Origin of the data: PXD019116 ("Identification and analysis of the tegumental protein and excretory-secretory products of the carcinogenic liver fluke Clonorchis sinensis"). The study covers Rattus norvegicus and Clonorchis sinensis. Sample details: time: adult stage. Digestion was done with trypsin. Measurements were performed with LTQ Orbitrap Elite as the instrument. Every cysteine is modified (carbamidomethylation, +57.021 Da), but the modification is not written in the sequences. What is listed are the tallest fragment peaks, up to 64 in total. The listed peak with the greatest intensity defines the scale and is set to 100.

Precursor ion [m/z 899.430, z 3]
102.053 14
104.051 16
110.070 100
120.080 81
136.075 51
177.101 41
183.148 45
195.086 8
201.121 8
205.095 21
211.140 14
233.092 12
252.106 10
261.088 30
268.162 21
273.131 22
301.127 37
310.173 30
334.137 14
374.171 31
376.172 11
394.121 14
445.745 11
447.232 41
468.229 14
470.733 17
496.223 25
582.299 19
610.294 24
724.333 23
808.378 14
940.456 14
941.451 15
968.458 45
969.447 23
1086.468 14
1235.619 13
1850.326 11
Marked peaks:
310.173 → y2 +YK
447.232 → y3 +H
261.088 → b2 +ME
374.171 → b3 +L
610.294 → b5 +VH
724.333 → b7 +GG
968.458 → b9 +PF
1235.619 → b12 +PIG
233.092 → a2
582.299 → a5
940.456 → a9
177.101 → internal GF-CO
183.148 → internal PI-CO
195.086 → internal HG
205.095 → internal GF
211.140 → internal PI
252.106 → internal HGG
268.162 → internal PIG
273.131 → internal HY-CO
301.127 → internal HY
334.137 → internal GFE
394.121 → internal YDD
102.053 → imm. E
104.051 → imm. M
110.070 → imm. H
120.080 → imm. F
136.075 → imm. Y
941.451 → a9+i
Peptide matches:
1. MELVHGGPFPIGFEVYDDFVHYK	fairly confident
Modifications: none; Chemical formula: C129H178N28O34S; Calculated monoisotopic mass: 2695.2781 Da; Cleavages seen: 8 of 22; Protein: Cathepsin C (CLF_111062, G7YUA0); Position in protein: 260-282; Protein's organism: Clonorchis sinensis